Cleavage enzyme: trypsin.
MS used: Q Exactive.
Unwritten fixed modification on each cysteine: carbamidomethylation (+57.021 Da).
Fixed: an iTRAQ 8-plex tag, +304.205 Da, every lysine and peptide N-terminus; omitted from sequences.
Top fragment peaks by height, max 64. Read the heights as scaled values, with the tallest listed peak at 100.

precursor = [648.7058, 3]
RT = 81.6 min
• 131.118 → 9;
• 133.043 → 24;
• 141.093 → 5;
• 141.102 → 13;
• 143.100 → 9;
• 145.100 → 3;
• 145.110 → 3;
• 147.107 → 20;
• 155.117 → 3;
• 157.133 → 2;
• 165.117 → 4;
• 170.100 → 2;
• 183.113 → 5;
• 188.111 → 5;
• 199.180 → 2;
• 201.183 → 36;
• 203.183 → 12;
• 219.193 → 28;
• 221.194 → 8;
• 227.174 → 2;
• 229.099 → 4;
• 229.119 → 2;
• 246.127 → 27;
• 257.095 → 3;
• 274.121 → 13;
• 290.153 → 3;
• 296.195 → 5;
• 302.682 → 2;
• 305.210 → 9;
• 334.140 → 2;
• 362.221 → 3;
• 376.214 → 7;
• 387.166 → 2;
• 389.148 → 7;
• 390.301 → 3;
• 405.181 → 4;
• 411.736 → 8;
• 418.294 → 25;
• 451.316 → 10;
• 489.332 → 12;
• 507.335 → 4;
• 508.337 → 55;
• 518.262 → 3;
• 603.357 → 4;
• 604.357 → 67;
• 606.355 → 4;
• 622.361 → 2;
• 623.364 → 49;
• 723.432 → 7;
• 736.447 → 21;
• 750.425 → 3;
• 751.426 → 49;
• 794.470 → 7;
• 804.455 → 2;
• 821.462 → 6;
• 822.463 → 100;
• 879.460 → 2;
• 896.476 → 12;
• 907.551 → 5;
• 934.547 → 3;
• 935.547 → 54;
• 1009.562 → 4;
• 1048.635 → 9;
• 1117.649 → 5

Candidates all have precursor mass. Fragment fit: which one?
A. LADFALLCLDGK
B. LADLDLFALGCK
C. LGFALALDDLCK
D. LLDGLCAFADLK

LADFALLCLDGK (A).

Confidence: high, 99%
Assignments: 133.04 Imm-C(cam), 199.18 int. LL-CO, 227.17 int. LL, 229.12 int. LD, 246.13 int. LC-CO, 274.12 int. LC, 305.21 intact tag, 334.14 int. ADF, 389.15 int. CLD, 390.30 a1+, 418.29 b1+, 451.32 y1+, 489.33 b2+, 508.34 y2+, 604.36 b3+, 623.36 y3+, 723.43 a4+, 736.45 y4+, 751.43 b4+, 794.47 a5+, 804.46 b5-H2O+, 822.46 b5+, 896.48 y5+, 907.55 a6+, 935.55 b6+, 1009.56 y6+, 1048.64 b7+